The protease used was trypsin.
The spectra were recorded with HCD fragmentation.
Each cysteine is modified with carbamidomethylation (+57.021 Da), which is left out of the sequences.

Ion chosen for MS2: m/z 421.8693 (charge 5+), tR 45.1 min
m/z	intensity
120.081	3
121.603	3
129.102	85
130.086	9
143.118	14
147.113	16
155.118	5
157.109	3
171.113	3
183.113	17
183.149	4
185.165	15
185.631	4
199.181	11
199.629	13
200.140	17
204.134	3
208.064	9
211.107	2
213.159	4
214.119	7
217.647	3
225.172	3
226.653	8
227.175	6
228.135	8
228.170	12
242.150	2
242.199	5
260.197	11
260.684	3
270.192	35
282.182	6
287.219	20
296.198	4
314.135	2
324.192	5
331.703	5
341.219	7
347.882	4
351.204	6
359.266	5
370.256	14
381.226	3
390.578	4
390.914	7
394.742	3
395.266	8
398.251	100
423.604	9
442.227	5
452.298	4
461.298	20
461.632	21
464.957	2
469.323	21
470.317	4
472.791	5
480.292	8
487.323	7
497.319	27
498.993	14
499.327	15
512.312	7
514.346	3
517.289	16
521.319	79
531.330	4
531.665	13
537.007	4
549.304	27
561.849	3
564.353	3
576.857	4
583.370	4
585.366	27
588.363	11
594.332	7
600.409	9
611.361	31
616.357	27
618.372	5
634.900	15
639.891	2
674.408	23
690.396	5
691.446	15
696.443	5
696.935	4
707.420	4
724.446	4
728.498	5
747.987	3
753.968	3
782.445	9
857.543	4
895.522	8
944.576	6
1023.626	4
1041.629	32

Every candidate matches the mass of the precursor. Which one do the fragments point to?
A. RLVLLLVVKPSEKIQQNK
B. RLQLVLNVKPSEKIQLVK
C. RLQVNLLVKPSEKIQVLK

C
Count of matched b and y ions: 2 for A, 18 for B and 27 for C.

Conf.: 99%
Ions assigned: 398.251 b3 | 129.102 y1-H2O | 521.319 y9^2+ | 270.192 b2 | 1041.629 y9 | 611.361 b5 | 585.366 y10^2+ | 497.319 b4 | 461.632 y12^3+ iso1 | 469.323 a4 | 461.298 y12^3+ | 200.140 int(QV-CO) | 147.113 y1 | 185.165 int(LV-CO) | 634.900 y11^2+ | 691.446 y12^2+ | 499.327 y13^3+ iso1 | 370.256 a3 | 498.993 y13^3+ | 199.629 b3^2+ | 228.170 int(VK) | 199.181 int(LL-CO) | 260.197 y2 | 423.604 y11^3+ | 130.086 y1-NH3 | 600.409 y5 | 480.292 b4-NH3 | 228.135 int(QV) | 512.312 y9-H2O^2+ | 341.219 int(LQV) | 214.119 int(VN) | 594.332 b5-NH3 | 487.323 y4 | 944.576 y8 | 227.175 int(LL) | 728.498 y6 | 242.199 a2 | 472.791 y8^2+ | 442.227 int(KPSE) | 359.266 y3 | 213.159 int(LV) | 724.446 b6 | 347.882 y9^3+ | 707.420 b6-NH3 | 857.543 y7 | 576.857 y10-NH3^2+ | 583.370 a5 | 1023.626 y9-H2O | 390.578 y10^3+ | 537.007 y14^3+ | 381.226 b3-NH3 | 747.987 y13^2+ | 242.150 int(LQ) | 314.135 int(PSE)